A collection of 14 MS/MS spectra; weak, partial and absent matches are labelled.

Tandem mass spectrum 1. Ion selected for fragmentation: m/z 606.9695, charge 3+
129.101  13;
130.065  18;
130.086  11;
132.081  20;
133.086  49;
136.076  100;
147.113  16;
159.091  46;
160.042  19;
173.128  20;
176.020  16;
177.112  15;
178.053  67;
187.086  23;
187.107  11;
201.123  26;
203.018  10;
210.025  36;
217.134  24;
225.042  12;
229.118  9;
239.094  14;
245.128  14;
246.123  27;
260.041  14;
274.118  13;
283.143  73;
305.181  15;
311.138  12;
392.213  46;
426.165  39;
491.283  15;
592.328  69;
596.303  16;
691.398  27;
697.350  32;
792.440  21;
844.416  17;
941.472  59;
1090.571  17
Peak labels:
y1 +K: 147.11
y3 +SA: 305.18
y4 +S: 392.21
y5 +V: 491.28
y6 +T: 592.33
y7 +V: 691.40
y8 +T: 792.44
b2 +YF: 311.14
b3 +D: 426.17
y1-18: 129.10
y1-17: 130.09
y2-17: 201.12
y12-18: 1090.57
a2: 283.14
VS internal: 187.11
Y immonium: 136.08
W immonium: 159.09
Candidates:
1) YFDVWGTGTTVTVSSAK (0.99)
Elemental formula: C83H123N19O27

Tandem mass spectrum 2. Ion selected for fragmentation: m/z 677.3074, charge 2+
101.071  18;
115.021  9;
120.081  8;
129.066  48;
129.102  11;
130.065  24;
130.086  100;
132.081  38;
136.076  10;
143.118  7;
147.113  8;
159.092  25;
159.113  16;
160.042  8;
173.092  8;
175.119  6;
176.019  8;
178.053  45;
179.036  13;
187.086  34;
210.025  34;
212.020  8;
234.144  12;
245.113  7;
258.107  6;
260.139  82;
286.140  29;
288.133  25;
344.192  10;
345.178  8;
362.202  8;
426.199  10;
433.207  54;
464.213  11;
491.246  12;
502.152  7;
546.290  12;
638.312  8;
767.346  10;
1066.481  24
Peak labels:
y1 +K: 147.11
y2 +S: 234.14
y3 +Q: 362.20
y4 +E: 491.25
y5 +F: 638.31
y9: 1066.48
b2 +TW: 288.13
y1-18: 129.10
y1-17: 130.09
y3-18: 344.19
y3-17: 345.18
a2: 260.14
QE internal: 258.11
Q immonium: 101.07
F immonium: 120.08
W immonium: 159.09
Candidates:
1) TWGNQEFEQSK (0.99)
Elemental formula: C59H84N16O21

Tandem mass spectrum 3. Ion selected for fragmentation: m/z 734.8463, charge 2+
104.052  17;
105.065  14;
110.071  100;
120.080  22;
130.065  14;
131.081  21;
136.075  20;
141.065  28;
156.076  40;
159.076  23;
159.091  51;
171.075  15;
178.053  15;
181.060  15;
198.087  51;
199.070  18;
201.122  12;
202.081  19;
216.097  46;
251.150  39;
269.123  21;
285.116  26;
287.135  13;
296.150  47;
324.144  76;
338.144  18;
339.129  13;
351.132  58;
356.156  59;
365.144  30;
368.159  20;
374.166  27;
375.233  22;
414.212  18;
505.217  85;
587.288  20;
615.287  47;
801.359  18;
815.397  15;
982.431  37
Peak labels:
y2 +WY: 368.16
y3 +H: 505.22
y7: 982.43
b2 +AS: 159.08
b3 +Q: 287.14
b4 +S: 374.17
b2-18: 141.07
b3-18: 269.12
b4-18: 356.16
a2: 131.08
SQ-18 internal: 198.09
SI internal: 201.12
SN internal: 202.08
SQ internal: 216.10
LH internal: 251.15
HW-28 internal: 296.15
HW internal: 324.14
SNY internal: 365.14
YLH internal: 414.21
H immonium: 110.07
Y immonium: 136.08
W immonium: 159.09
Candidates:
1) ASQSISNYLHWY (0.99)
Elemental formula: C68H93N17O20

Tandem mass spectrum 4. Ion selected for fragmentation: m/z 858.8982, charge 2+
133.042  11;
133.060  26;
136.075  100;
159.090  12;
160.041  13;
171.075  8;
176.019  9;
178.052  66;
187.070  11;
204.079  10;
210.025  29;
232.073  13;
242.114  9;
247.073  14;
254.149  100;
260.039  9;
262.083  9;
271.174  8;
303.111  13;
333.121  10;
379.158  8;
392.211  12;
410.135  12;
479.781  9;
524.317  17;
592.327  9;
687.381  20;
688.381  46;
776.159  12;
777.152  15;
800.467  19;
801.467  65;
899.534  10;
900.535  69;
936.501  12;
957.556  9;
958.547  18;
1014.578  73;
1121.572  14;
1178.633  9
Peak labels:
y4: 392.21
y6 +TV: 592.33
y10: 936.50
y12 +GQ: 1121.57
b2 +MD: 247.07
b3 +Y: 410.14
Y immonium: 136.08
W immonium: 159.09
Candidates:
1) MDYWGQGTSVTVSSAK (0.90)
Elemental formula: C74H113N19O26S

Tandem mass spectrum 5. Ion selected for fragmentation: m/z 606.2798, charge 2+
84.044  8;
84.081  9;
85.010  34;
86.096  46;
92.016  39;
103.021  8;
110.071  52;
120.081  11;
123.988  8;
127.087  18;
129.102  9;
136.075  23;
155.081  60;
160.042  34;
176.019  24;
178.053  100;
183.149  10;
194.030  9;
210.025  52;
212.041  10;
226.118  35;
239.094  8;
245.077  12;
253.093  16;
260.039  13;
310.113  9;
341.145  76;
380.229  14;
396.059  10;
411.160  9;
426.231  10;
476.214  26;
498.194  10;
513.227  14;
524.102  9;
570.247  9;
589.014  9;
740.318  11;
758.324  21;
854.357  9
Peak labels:
y4: 513.23
y5 +G: 570.25
y7 +ST: 758.32
b2 +PG: 155.08
b3 +A: 226.12
b4 +D: 341.15
b10^2: 476.21
y7-18: 740.32
a2: 127.09
DE internal: 245.08
HD internal: 253.09
GHD internal: 310.11
TGHD internal: 411.16
E-18 immonium: 84.04
L/I immonium: 86.10
H immonium: 110.07
Candidates:
1) PGADLSTGHDEL (0.99)
Elemental formula: C50H78N14O21

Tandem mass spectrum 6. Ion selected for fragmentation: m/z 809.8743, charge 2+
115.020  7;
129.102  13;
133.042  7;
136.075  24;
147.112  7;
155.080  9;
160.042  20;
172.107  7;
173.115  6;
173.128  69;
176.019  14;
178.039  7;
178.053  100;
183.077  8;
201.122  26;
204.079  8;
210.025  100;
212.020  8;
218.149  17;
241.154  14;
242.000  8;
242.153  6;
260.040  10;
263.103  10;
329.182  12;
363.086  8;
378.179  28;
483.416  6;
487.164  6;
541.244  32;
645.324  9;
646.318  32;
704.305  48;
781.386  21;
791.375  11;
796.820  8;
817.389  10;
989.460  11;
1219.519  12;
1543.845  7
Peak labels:
y1 +K: 147.11
y2 +A: 218.15
y3 +C[+57.0215]: 378.18
y4 +Y: 541.24
y5 +Y: 704.31
y6 +I: 817.39
y8 +TA: 989.46
y10 +DD: 1219.52
b2 +SL: 201.12
b3 +Q: 329.18
y1-18: 129.10
a2: 173.13
YYC[+57.0215] internal: 487.16
C(cam) immonium: 133.04
Y immonium: 136.08
Candidates:
1) SLQADDTAIYYC[+57.0215]AK (0.99)
Elemental formula: C70H107N17O25S

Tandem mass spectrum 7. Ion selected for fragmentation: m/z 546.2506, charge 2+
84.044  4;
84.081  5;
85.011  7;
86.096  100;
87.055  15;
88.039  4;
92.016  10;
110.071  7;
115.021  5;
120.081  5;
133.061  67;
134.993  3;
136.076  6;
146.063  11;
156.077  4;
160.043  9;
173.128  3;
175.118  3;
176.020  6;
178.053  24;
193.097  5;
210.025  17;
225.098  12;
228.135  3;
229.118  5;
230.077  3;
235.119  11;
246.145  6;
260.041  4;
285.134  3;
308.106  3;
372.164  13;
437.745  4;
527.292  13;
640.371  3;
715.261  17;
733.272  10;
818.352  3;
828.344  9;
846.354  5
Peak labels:
y1 +N: 133.06
y2 +L: 246.15
b3 +YHA: 372.16
b7: 733.27
b8 +L: 846.35
y2-18: 228.14
y2-17: 229.12
b7-18: 715.26
b8-18: 828.34
L/I immonium: 86.10
N immonium: 87.06
H immonium: 110.07
Y immonium: 136.08
Candidates:
1) YHAC[+57.0215]GGSLLN (0.80)

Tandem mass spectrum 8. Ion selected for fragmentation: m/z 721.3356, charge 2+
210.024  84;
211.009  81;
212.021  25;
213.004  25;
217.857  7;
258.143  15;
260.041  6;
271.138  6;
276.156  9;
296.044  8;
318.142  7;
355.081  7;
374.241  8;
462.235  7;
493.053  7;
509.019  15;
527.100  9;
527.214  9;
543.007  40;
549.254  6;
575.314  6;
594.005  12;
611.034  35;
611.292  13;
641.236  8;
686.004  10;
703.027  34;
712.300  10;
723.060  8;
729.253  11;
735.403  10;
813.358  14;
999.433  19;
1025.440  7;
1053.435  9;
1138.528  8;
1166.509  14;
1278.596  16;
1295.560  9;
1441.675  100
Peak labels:
y2 +EK: 276.16
y10^2: 611.29
y11 +G: 1278.60
b3 +YGP: 318.14
b6 +ME[+21.9819]E: 729.25
b9 +PQV: 1053.44
b10 +I: 1166.51
b11 +E: 1295.56
y2-18: 258.14
a9: 1025.44
a10: 1138.53
Candidates:
1) YGPMEEPQVIEK with a sodium ion in place of a proton (+21.982 Da) (unlocalised) (0.40)

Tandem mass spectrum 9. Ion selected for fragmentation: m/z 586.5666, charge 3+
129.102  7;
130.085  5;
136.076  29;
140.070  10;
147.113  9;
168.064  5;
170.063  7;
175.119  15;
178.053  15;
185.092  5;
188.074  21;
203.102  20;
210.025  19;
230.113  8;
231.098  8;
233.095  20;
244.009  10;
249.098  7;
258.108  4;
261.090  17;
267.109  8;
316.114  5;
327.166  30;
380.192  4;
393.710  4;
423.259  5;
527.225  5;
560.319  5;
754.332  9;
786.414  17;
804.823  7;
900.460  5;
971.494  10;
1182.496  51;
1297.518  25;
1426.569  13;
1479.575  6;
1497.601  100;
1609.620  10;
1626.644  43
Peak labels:
y1 +R: 175.12
y5: 754.33
y10: 1297.52
y11 +E: 1426.57
y12 +A: 1497.60
y13 +E: 1626.64
b2 +ME: 261.09
y13-17: 1609.62
y13-18^2: 804.82
a2: 233.10
Y immonium: 136.08
Candidates:
1) MEAEDAATYYC[+57.0215]QQR and a sodium ion in place of a proton (+21.982 Da), position not fixed by the fragments (0.40)

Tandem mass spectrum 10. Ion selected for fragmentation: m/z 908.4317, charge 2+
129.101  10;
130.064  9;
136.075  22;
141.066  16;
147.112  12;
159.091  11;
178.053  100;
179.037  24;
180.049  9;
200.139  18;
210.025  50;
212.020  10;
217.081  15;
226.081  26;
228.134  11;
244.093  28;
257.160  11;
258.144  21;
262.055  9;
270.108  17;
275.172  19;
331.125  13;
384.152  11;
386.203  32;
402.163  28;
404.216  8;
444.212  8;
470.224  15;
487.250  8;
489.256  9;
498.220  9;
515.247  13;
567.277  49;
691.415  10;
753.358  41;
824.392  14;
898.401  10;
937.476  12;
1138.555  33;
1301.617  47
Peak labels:
y1 +K: 147.11
y2 +Q: 275.17
y3 +Q[+0.9840]: 404.22
y4 +Y: 567.28
y5 +W: 753.36
y6 +A: 824.39
y7 +L: 937.48
y9 +SN: 1138.56
y10 +Y: 1301.62
b4: 402.16
b5 +I: 515.25
y1-18: 129.10
y2-18: 257.16
y2-17: 258.14
y3-18: 386.20
b2-18: 141.07
b3-18: 270.11
b4-18: 384.15
b5-17: 498.22
a5: 487.25
NI-28 internal: 200.14
SE internal: 217.08
EN-18 internal: 226.08
NI internal: 228.13
EN internal: 244.09
SEN internal: 331.13
SENI internal: 444.21
Y immonium: 136.08
W immonium: 159.09
Candidates:
1) ASENIYSNLAWYQ[+0.9840]QK (0.99)
Elemental formula: C82H118N20O27

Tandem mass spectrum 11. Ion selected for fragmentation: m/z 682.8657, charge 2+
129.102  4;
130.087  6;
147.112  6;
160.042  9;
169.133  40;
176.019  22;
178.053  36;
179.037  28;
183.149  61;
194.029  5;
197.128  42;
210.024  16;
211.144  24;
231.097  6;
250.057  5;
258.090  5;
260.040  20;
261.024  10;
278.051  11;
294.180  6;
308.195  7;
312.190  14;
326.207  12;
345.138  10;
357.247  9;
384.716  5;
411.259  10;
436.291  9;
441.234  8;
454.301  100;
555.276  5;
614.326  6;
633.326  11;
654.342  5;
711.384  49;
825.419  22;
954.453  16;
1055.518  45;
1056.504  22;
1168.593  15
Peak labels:
y1 +K: 147.11
y3 +PL: 357.25
y4 +P: 454.30
y5 +C[+57.0215]: 614.33
y6 +P: 711.38
y7 +N: 825.42
y8 +Q[+0.9840]: 954.45
y9 +T: 1055.52
y10 +I: 1168.59
y11^2 +P: 633.33
b2 +VP: 197.13
b4 +IT: 411.26
b6 +Q[+0.9840]N: 654.34
y1-18: 129.10
y1-17: 130.09
y4-18: 436.29
a2: 169.13
PI-28 internal: 183.15
PI internal: 211.14
TQ[+0.9840] internal: 231.10
PC[+57.0215] internal: 258.09
PIT-18 internal: 294.18
PPL internal: 308.20
PIT internal: 312.19
TQ[+0.9840]N internal: 345.14
PITQ[+0.9840] internal: 441.23
PITQ[+0.9840]N internal: 555.28
Candidates:
1) VPITQ[+0.9840]NPC[+57.0215]PPLK (0.95)
Elemental formula: C61H101N15O18S

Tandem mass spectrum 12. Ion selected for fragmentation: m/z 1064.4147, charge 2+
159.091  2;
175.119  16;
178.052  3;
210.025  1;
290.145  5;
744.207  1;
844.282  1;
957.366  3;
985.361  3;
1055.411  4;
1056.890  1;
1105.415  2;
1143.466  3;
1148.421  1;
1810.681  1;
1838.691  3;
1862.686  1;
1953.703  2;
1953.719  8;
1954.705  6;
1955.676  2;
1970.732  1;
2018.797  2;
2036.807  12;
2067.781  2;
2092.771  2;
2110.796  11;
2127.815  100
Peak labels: -
Candidates: not identified

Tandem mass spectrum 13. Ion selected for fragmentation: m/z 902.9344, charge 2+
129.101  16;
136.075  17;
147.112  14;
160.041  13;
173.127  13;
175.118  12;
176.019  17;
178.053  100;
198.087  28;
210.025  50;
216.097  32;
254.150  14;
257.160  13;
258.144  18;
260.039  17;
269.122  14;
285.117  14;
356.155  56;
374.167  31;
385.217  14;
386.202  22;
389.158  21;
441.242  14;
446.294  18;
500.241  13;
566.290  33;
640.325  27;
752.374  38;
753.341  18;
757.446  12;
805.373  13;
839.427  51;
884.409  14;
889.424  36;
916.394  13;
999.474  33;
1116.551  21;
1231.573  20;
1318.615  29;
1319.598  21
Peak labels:
y1 +K: 147.11
y4 +YQQ: 566.29
y5 +W: 752.37
y6 +H: 889.42
y8 +NL: 1116.55
y9 +N[+0.9840]: 1231.57
y10 +S: 1318.62
b4: 374.17
y1-18: 129.10
y2-18: 257.16
y2-17: 258.14
y3-18: 385.22
y3-17: 386.20
b3-18: 269.12
b4-18: 356.16
Y immonium: 136.08
Candidates:
1) ASQSISN[+0.9840]NLHWYQQK (0.95)
Elemental formula: C79H117N23O26

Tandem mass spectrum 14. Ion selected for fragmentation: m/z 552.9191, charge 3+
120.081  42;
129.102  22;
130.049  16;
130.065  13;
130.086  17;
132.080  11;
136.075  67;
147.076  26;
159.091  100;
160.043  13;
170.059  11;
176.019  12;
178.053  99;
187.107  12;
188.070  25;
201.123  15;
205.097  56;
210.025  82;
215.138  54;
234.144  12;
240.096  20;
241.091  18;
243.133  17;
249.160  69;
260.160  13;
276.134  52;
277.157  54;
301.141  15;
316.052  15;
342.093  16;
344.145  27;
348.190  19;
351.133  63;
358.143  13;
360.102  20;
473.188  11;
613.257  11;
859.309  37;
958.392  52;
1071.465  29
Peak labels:
y2 +SK: 234.14
y3 +N: 348.19
y5 +D[+21.9819]Q: 613.26
y7 +MD: 859.31
y8 +V: 958.39
y9 +L: 1071.47
b2 +LE: 243.13
b4 +DD: 473.19
y1-18: 129.10
y1-17: 130.09
a2: 215.14
EDD-18 internal: 342.09
DDI internal: 344.15
EDD internal: 360.10
Candidates:
1) LEDDILVMDDQNSK with a sodium ion in place of a proton (+21.982 Da); the site is not settled (0.90)

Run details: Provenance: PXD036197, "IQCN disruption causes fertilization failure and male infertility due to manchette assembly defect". The sample originates from Mus musculus. Digestion was done with trypsin. Tandem mass spectra were obtained on Q Exactive HF. Processing: isotope clusters collapsed and converted to charge 1; other peaks left as measured.